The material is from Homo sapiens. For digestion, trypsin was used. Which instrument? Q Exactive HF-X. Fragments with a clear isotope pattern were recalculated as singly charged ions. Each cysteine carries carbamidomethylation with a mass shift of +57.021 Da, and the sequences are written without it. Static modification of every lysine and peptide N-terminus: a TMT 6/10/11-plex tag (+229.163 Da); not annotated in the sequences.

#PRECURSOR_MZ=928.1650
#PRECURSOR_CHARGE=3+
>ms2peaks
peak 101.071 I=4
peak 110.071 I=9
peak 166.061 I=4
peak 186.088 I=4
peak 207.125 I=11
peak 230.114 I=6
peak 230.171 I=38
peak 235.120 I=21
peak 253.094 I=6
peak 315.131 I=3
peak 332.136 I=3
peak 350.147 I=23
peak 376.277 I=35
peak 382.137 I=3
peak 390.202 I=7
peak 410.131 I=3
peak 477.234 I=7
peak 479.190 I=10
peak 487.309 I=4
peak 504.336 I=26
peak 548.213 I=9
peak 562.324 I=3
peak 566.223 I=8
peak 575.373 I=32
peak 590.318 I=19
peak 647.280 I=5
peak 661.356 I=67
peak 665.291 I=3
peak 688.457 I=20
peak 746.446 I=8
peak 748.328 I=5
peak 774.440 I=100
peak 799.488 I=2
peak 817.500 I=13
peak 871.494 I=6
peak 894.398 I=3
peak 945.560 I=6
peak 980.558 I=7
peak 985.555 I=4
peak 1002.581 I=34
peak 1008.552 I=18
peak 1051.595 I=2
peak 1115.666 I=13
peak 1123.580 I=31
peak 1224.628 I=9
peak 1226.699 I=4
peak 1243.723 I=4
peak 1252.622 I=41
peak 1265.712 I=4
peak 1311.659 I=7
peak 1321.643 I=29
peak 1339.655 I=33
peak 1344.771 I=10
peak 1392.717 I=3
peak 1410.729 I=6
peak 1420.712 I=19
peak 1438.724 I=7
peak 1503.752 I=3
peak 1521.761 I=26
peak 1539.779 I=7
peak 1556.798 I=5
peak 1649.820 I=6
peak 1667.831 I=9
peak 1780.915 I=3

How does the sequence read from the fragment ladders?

The neutral mass of the precursor (m/z 928.1650, 3+) is 2781.473 Da.

y ladder from the C-terminus, baseline water + proton = 19.018:
y1 376.277: +357.259 = K(+229.16)
y2 504.336: +128.059 = Q
y3 575.373: +71.037 = A
y4 688.457: +113.084 = L/I
y5 817.500: +129.043 = E
y6 945.560: +128.060 = Q
y7 1002.581: +57.021 = G
y8 1115.666: +113.085 = L/I
y9 1243.723: +128.057 = Q
y10 1344.771: +101.048 = T
What remains between the final y ion and the whole peptide (MH+)? 1437.71 = a stretch of undetermined residues

b series (read from the N-terminus; start 1.007, a proton):
b1 390.202: +389.195 = C(+57.02) with the terminal +229.16
b2 477.234: +87.032 = S
b3 590.318: +113.084 = L/I
b4 661.356: +71.038 = A
b5 774.440: +113.084 = L/I
b6 871.494: +97.054 = P
b7 1008.552: +137.058 = H
b8 1123.580: +115.028 = D
b9 1252.622: +129.042 = E
b10 1339.655: +87.033 = S
b11 1438.724: +99.069 = V
b12 1539.779: +101.055 = T
b13 1667.831: +128.052 = Q
b14 1780.915: +113.084 = L/I

CSLALPHDESVTQLGQELAQK, calculated mass 2781.474 Da, is the peptide that was matched. Caveat: nothing in these steps tells L from I.

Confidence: 0.99
Assignments: 376.28 y1, 504.34 y2, 575.37 y3, 688.46 y4, 817.50 y5, 945.56 y6, 1002.58 y7, 1115.67 y8, 1243.72 y9, 1344.77 y10, 390.20 b1, 477.23 b2, 590.32 b3, 661.36 b4, 774.44 b5, 871.49 b6, 1008.55 b7, 1123.58 b8, 1252.62 b9, 1339.66 b10, 1438.72 b11, 1539.78 b12, 1667.83 b13, 1780.92 b14, 487.31 y2-NH3, 799.49 y5-H2O, 985.56 y7-NH3, 1226.70 y9-NH3, 1321.64 b10-H2O, 1420.71 b11-H2O, 1521.76 b12-H2O, 1649.82 b13-H2O, 562.32 a3, 746.45 a5, 980.56 a7, 1224.63 a9, 1311.66 a10, 1410.73 a11, 186.09 internal-GQ, 207.13 internal-PH-CO, 230.11 internal-TQ, 235.12 internal-PH, 253.09 internal-HD, 315.13 internal-GQE, 350.15 internal-PHD, 382.14 internal-HDE, 479.19 internal-PHDE, 566.22 internal-PHDES, 665.29 internal-PHDESV, 101.07 imm Q, 110.07 imm H, 230.17 intact tag